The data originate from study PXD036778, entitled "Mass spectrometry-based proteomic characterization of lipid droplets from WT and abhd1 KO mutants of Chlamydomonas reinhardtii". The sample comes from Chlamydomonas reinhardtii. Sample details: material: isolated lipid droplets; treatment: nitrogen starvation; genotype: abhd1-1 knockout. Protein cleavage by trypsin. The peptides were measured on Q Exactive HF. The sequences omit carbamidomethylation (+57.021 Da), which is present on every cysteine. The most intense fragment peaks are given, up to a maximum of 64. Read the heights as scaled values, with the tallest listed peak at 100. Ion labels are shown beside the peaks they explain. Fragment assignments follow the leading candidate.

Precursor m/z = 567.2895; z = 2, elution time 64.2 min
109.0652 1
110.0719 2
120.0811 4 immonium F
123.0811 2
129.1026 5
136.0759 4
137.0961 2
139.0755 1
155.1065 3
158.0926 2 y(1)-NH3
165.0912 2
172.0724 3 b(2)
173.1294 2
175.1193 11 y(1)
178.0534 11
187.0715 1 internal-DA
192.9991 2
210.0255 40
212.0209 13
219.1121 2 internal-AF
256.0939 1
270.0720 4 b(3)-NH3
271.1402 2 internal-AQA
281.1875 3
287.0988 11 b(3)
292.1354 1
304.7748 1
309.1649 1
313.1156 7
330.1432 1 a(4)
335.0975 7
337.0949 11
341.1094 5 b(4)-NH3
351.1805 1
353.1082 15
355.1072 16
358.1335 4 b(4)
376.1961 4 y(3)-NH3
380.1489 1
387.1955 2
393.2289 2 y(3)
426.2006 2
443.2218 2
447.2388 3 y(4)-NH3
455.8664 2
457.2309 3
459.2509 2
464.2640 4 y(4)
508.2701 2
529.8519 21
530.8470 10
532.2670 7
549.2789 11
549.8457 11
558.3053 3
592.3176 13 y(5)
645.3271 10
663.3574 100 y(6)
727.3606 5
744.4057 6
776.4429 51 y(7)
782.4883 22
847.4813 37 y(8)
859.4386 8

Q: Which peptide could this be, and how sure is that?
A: GNDAIAQAFAR
Confidence: 99%

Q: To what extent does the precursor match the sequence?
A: theoretical_mz=567.2885; error=+1.7 ppm.

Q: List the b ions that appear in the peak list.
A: b2, b3 and b4.

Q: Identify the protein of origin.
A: Uncharacterized protein (CHLRE_02g106300v5, A0A2K3E2N9), residues 22 to 32.

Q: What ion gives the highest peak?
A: mz=663.3574; ion=y(6); description=the last 6 residues (AQAFAR), charge 1+